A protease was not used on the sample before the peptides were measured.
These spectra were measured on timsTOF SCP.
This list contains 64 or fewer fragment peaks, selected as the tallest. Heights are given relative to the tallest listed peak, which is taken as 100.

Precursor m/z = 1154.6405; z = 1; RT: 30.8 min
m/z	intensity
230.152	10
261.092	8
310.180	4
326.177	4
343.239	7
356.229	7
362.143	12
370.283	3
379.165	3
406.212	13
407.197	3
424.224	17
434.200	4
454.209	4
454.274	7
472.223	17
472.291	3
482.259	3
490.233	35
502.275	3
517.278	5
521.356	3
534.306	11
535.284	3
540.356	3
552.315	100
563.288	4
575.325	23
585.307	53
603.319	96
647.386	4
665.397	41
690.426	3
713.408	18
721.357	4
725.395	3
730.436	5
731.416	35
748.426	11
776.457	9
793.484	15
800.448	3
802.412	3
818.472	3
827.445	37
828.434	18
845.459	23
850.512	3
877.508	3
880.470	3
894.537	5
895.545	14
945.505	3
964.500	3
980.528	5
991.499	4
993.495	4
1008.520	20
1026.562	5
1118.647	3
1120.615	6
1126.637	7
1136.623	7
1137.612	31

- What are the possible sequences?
  METKIKNYK
Certainty: 98%

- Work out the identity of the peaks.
  230.152 is internal-TK | 261.092 is b2 | 310.180 is y2 | 343.239 is internal-TKI | 356.229 is internal-IKN | 362.143 is b3 | 370.283 is internal-KIK | 406.212 is y3-H2O | 424.224 is y3 | 472.223 is b4-H2O | 490.233 is b4 | 534.306 is y4-H2O | 535.284 is y4-NH3 | 552.315 is y4 | 575.325 is a5 | 585.307 is b5-H2O | 603.319 is b5 | 665.397 is y5 | 713.408 is b6-H2O | 731.416 is b6 | 776.457 is y6-NH3 | 793.484 is y6 | 827.445 is b7-H2O | 828.434 is b7-NH3 | 845.459 is b7 | 877.508 is y7-NH3 | 894.537 is y7 | 980.528 is a8 | 991.499 is b8-NH3 | 1008.520 is b8 | 1136.623 is prec-H2O | 1137.612 is prec-NH3

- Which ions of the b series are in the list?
  b2, b3, b4, b5, b6, b7 and b8.